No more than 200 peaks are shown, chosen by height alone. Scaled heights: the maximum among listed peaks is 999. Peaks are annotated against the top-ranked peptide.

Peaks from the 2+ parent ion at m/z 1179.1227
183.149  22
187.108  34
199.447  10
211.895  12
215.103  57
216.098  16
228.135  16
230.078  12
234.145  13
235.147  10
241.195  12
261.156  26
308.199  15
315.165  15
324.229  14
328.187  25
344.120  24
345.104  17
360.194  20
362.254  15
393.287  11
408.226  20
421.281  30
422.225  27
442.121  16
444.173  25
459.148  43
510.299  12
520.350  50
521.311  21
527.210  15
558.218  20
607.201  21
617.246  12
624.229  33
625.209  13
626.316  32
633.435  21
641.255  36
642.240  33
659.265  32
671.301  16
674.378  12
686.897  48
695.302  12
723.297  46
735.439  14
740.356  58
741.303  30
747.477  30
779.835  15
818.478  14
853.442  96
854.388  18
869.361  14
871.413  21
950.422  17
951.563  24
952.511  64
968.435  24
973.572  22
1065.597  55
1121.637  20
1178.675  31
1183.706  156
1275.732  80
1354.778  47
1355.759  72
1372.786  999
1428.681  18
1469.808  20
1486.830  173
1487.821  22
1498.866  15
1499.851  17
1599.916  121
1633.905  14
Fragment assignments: y13 = 1372.786, y14 = 1486.830, y15 = 1599.916, y8 = 853.442, y12 = 1275.732, y13-NH3 = 1355.759, y9 = 952.511, y7 = 740.356, int. DV = 215.103, y10 = 1065.597, int. PPLLV = 520.350, y13++ = 686.897, y13-H2O = 1354.778, int. NNDD = 459.148, b6-H2O = 641.255, int. DV-CO = 187.108, b6-NH3 = 642.240, b6 = 659.265, y6 = 626.316, int. PPLL = 421.281, b7-NH3 = 741.303, y4 = 422.225, int. DVL = 328.187, int. NDDV = 444.173, b9-NH3 = 968.435, int. NND = 344.120, y14 isotope = 1487.821, int. PPLLVL = 633.435, b8 = 871.413, y14-NH3 = 1469.808, b8-NH3 = 854.388, int. NDD = 345.104, int. LN = 228.135, b5-NH3 = 527.210, b3 = 315.165, int. PPL = 308.199, int. PLL = 324.229, y2 = 234.145, int. ND = 230.078
Putative peptide: SLNNDDVLNPPLLVLNGFSTSK (high, 99%)
Modifications: none; Molecular formula: C104H169N27O35; Monoisotopic mass: 2356.2274 Da; Mass error: +1.4 ppm; Intensity explained: 75%; Backbone bonds with an ion: 13 of 21; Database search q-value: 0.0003; Measured neutral mass: 2356.231 Da

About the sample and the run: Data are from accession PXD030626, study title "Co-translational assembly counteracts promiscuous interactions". Organism(s): Saccharomyces cerevisiae. Sample conditions: material: affinity pull-down eluate. The sample was digested using trypsin. Instrument: Orbitrap Fusion Lumos. The software merged each recognised isotope cluster into one peak at charge 1.